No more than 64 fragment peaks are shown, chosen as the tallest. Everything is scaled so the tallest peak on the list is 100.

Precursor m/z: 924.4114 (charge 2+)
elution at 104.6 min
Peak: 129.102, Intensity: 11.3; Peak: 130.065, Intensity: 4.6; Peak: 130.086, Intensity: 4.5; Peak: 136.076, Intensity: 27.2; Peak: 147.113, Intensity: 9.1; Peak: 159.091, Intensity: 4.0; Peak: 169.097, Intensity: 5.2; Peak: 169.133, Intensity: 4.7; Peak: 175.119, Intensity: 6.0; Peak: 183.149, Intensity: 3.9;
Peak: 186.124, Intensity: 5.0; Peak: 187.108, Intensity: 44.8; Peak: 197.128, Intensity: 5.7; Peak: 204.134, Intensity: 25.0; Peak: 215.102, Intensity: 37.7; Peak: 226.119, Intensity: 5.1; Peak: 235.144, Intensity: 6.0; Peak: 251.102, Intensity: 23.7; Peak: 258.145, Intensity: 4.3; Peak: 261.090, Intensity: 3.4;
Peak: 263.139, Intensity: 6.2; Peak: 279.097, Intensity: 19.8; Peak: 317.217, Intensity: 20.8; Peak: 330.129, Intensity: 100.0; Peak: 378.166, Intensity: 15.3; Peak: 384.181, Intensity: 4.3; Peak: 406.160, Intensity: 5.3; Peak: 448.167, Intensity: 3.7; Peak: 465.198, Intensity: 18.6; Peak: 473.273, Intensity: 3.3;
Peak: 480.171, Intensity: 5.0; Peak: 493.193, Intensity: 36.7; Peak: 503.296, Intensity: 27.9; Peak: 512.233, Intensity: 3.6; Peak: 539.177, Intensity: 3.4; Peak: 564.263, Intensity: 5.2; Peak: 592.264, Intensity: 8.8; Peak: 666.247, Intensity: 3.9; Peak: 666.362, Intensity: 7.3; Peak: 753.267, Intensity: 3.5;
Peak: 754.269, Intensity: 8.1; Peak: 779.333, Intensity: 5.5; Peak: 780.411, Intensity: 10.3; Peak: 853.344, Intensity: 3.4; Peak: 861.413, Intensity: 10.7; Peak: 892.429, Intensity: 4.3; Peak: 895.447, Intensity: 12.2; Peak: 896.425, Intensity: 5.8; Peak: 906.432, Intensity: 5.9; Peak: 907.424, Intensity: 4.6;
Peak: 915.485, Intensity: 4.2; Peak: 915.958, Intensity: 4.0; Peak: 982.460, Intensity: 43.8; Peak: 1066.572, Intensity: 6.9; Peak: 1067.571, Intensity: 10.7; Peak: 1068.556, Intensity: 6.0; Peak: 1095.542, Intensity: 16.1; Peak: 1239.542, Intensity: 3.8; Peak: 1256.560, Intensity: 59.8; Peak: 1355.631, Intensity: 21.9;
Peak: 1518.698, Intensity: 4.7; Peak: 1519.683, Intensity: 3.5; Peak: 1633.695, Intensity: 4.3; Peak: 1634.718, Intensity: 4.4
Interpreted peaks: no ion series assigned
Potential peptides: none found

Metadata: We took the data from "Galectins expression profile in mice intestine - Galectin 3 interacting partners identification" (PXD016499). Organism: Mus musculus. Protein cleavage by trypsin. Peptides were fragmented with HCD.